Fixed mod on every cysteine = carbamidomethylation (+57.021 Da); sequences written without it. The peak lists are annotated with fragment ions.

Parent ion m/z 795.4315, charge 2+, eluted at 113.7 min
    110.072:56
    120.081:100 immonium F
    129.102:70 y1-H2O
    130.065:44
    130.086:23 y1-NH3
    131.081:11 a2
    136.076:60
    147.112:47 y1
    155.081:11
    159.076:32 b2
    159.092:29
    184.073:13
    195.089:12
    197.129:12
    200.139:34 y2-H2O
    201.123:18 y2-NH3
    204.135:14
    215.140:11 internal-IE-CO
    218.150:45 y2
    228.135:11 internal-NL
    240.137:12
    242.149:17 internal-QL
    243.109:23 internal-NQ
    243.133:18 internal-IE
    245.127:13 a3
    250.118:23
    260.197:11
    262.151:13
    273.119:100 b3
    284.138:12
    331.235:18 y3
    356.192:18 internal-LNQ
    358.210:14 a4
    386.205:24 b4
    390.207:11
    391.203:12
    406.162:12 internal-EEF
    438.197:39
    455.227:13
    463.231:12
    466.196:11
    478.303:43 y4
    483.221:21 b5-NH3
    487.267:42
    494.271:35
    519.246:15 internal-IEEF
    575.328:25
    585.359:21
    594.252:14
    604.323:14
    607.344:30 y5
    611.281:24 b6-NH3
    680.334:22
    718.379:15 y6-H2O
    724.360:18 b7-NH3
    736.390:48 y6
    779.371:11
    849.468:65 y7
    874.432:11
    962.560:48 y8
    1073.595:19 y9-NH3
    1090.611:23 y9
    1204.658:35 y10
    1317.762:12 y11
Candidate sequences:
1) TGNLNQLIEEFLAK - 0.99
Mods: none
Elemental formula: C71H116N18O23
Theoretical neutral mass: 1588.8461 Da
Error: +1.5 ppm
Explained intensity: 64%
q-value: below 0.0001
Residues the ladder does not order: T1-G2

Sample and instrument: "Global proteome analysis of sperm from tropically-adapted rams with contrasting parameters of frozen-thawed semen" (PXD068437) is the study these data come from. The sample was obtained from Ovis aries. Sample conditions: strain: hair sheep. Enzyme: trypsin. For these measurements the instrument was Q Exactive Plus.